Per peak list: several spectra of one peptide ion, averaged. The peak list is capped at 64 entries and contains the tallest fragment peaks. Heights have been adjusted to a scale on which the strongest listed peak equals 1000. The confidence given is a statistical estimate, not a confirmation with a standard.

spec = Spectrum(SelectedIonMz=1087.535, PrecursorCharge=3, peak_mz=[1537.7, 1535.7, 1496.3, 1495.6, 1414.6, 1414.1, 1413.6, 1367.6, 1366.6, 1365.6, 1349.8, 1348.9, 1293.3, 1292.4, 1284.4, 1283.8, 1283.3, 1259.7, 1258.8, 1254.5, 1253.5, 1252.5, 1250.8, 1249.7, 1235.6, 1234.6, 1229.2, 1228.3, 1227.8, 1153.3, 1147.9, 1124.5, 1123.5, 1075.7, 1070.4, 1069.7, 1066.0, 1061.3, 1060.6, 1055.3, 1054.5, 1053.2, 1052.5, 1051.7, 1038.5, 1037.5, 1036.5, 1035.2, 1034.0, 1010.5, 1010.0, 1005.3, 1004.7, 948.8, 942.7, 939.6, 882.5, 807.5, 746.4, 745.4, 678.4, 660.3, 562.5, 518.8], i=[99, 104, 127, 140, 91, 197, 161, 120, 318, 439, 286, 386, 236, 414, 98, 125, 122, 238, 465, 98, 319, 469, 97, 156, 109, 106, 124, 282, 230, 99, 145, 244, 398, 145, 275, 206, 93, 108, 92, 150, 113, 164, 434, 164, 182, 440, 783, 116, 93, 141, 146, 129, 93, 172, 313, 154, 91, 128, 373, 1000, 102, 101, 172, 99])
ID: FSSDKLEC[Carbamidomethyl]GEVLTASTGIIESPGHPNVYPR (99%)
Mods: carbamidomethylation on C8 | Calculated mass: 3259.5819 Da | Share of listed intensity explained: 54% | Cleavages seen: 11 of 29 | From protein: Cubilin (Cubn, O70244) | Protein's organism: Rattus norvegicus
Fragment assignments: 745.4 y6, 1036.5 y9, 1252.5 b11 or y11, 1258.8 b24^2, 1037.5 y9+i, 1365.6 y12 or b12, 1292.4 y24^2, 1123.5 y10, 1348.9 y25^2, 746.4 y6+i, 1124.5 y10+i, 1227.8 y23^2, 1069.7 b20^2, 1414.1 b27^2, 948.8 y18^2 or b18^2, 1249.7 b24-18^2, 1005.3 y19^2 or b19^2, 1054.5 y20^2, 1234.6 y11-18, 1535.7 y14, 678.4 b6, 660.3 b6-18, 518.8 y9^2, 1537.7 b14, 1060.6 b20-18^2, 882.5 y7

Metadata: Sample origin: Rattus norvegicus. The data were collected using CID fragmentation. Fragments were measured at unit resolution, so match them within 0.5 m/z.